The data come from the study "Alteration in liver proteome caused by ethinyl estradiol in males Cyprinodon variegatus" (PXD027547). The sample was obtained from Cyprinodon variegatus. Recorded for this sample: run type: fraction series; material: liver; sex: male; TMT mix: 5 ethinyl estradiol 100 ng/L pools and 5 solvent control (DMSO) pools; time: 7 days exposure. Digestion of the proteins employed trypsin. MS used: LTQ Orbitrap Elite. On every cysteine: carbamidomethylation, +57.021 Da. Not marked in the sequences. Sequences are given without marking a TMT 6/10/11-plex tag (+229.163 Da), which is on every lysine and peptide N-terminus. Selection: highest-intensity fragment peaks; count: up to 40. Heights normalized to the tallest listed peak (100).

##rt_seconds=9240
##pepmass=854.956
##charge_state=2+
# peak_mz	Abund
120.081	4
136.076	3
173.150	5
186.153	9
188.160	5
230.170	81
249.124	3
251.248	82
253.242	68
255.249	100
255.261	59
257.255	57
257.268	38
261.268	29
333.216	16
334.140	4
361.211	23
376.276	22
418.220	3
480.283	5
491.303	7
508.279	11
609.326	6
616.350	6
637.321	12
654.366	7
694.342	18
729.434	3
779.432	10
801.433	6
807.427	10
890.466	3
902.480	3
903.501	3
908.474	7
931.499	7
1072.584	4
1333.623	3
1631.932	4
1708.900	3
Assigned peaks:
376.276 y1
491.303 y2
654.366 y3
801.433 y4
902.480 y5
1072.584 y7
361.211 b1
508.279 b2
637.321 b3
694.342 b4
807.427 b5
908.474 b6
1333.623 b9
890.466 b6-H2O
333.216 a1
480.283 a2
609.326 a3
779.432 a5
1708.900 prec
334.140 internal-FEG
120.081 Imm-F
136.076 Imm-Y
230.170 cleaved tag
Leading candidate: MFEGLTFYDK
P(correct): 0.99
Molecular formula: C75[13C]8H123N13[15N]2O21S
Matched intensity: 36%
Cleavages seen: 9 of 9
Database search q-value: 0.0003
From protein: Glutathione S-transferase rho (A0A3Q2D2X7)
Protein positions: 103-112